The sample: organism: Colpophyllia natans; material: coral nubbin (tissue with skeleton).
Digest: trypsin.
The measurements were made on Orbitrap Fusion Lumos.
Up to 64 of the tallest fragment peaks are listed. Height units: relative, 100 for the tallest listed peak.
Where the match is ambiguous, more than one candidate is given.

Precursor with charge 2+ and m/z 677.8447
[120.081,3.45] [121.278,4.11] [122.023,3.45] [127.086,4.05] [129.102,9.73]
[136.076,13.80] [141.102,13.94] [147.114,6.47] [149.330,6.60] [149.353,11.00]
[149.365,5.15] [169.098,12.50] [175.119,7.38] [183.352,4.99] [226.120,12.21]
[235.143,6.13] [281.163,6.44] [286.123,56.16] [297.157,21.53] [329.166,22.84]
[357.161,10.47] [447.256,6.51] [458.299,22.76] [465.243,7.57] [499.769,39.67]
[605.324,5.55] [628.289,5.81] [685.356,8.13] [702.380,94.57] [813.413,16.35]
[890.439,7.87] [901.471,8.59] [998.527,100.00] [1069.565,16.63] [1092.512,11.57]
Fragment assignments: 147.114 = y1 +K, 447.256 = y4 +SNV, 605.324 = y6 +GT, 702.380 = y7 +P, 901.471 = y9 +AQ, 998.527 = y10 +P, 499.769 = y10(2+), 1069.565 = y11 +A, 286.123 = b3 +MGP, 357.161 = b4 +A, 129.102 = y1-H2O, 685.356 = y7-NH3, 813.413 = y8-NH3, 329.166 = a4, 141.102 = PA-CO internal, 169.098 = PA internal, 226.120 = QP internal, 297.157 = PAQ internal, 465.243 = PAPAQ internal
Candidate sequences: {"MGPAPAQPGTSNVK": "near certain"}
PTMs: none; Molecular formula: C57H95N17O19S; Calculated mass: 1353.6711 Da; Share of listed intensity explained: 79%; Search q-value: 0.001; Measured neutral mass: 1353.675 Da; Order taken from the database: M1-P3, A6-Q7, G9-T10, S11-V13